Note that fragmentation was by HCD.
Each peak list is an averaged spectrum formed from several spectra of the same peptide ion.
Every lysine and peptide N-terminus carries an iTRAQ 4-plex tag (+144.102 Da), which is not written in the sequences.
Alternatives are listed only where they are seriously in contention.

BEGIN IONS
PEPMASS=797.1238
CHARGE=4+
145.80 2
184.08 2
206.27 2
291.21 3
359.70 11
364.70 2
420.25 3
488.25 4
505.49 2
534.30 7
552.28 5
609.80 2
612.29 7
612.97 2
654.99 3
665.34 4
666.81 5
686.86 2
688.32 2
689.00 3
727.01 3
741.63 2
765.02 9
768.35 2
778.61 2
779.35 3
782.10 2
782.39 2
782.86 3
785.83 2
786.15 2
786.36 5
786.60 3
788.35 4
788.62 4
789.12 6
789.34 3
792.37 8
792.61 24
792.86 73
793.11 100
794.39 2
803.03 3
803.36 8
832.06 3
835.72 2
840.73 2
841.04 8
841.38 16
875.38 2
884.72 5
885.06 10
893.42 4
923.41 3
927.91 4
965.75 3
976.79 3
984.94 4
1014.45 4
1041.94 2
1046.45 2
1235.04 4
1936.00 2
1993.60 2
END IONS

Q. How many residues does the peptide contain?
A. A total of 22 residues.

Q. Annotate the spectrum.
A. 291.21: y1, 359.70: b4^2, 420.25: y2, 488.25: b6^2, 534.30: y3, 552.28: b7^2, 654.99: b13^3, 665.34: y4, 666.81: b9^2, 765.02: b16^3, 792.61: precursor-H2O^4, 792.86: precursor-NH3^4, 793.11: precursor-NH3^4 iso1, 803.03: b17^3, 841.04: b18^3, 841.38: b18^3 iso1, 884.72: b19^3, 885.06: b19^3 iso1, 893.42: y6, 965.75: b21^3, 984.94: y14^2, 1041.94: y15^2

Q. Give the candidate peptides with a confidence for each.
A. DAKDQEQNDDKDQTNDNNMNEK, high

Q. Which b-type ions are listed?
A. b4, b6, b7, b9, b13, b16, b17, b18, b19 and b21.